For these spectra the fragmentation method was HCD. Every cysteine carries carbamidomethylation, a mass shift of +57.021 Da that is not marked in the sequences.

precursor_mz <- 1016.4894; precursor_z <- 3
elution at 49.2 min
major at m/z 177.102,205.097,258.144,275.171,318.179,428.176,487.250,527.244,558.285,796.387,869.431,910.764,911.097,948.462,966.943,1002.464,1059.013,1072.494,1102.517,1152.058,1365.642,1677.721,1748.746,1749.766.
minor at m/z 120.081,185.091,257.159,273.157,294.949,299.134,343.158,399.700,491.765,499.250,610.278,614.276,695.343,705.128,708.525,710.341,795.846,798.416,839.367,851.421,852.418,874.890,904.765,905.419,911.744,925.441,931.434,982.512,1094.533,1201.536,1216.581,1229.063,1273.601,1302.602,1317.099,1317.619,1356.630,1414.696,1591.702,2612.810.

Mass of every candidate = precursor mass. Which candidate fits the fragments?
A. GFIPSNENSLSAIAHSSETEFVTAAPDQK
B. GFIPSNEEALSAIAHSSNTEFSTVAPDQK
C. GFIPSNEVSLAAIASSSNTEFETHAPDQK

The answer is C.

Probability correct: 99%
Peaks accounted for:
  120.081 imm(F)
  177.102 a2
  185.091 int. PS
  205.097 b2
  257.159 y2-H2O
  258.144 y2-NH3
  275.171 y2
  299.134 int. PSN
  318.179 b3
  343.158 int. NEV
  428.176 int. PSNE
  487.250 y4
  527.244 int. PSNEV
  558.285 y5
  614.276 int. PSNEVS
  695.343 y6
  795.846 y14++
  796.387 y7
  839.367 y15++
  874.890 y16++
  910.764 y26+++
  911.097 y26+++ iso1
  925.441 y8
  931.434 b9
  948.462 y27+++
  966.943 y18++
  1002.464 y19++
  1059.013 y20++
  1072.494 y9
  1102.517 y21++
  1152.058 y22++
  1201.536 y10
  1216.581 y23++
  1273.601 y24++
  1302.602 y11
  1317.099 y25++
  1356.630 y26-H2O++
  1365.642 y26++
  1677.721 y15
  1748.746 y16